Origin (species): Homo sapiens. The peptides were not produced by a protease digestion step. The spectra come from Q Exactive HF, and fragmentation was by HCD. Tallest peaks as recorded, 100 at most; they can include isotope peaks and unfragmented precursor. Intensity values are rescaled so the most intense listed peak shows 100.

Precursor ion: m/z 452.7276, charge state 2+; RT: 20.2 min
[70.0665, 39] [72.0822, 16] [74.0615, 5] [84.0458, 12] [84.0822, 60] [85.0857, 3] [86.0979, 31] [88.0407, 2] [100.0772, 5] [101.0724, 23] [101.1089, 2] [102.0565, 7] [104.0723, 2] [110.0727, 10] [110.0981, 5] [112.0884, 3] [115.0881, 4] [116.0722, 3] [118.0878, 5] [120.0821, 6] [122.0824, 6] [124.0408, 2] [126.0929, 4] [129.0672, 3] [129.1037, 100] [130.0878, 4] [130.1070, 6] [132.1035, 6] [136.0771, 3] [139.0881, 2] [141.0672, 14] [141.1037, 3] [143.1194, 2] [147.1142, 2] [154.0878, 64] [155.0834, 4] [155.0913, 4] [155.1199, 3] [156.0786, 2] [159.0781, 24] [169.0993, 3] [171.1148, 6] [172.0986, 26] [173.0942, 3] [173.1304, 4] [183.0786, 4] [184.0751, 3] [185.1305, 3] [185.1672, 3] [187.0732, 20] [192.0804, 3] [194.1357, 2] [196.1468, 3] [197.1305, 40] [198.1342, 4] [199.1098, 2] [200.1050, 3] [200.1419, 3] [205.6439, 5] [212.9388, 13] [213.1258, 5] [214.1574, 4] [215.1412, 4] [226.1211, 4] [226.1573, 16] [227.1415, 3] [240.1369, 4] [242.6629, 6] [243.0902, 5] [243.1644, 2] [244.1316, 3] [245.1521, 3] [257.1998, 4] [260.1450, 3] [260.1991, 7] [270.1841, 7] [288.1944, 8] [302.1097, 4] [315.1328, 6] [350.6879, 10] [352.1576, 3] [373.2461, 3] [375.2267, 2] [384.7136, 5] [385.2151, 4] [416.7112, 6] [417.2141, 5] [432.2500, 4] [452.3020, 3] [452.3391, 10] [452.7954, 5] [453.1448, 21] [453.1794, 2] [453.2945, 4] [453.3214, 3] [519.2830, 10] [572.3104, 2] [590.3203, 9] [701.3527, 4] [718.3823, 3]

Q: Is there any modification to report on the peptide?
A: No.

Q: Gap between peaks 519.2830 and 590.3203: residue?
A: Difference 71.0373, in line with alanine (A) (residue mass 71.0371).

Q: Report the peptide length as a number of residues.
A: Its length is 9 residues.

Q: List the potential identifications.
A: GEQASGDKL
Estimated probability: 0.99

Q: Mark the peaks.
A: 132.1035 -> y1; 260.1991 -> y2; 375.2267 -> y3; 432.2500 -> y4; 519.2830 -> y5; 260.1450 -> y5++; 590.3203 -> y6; 718.3823 -> y7; 187.0732 -> b2; 315.1328 -> b3; 572.3104 -> y6-H2O; 701.3527 -> y7-NH3; 350.6879 -> y7-H2O++; 159.0781 -> a2; 84.0458 -> imm. E-H2O; 84.0822 -> imm. K-NH3; 86.0979 -> imm. L/I; 88.0407 -> imm. D; 101.0724 -> imm. Q; 101.1089 -> imm. K; 102.0565 -> imm. E; 85.0857 -> imm. K-NH3 13C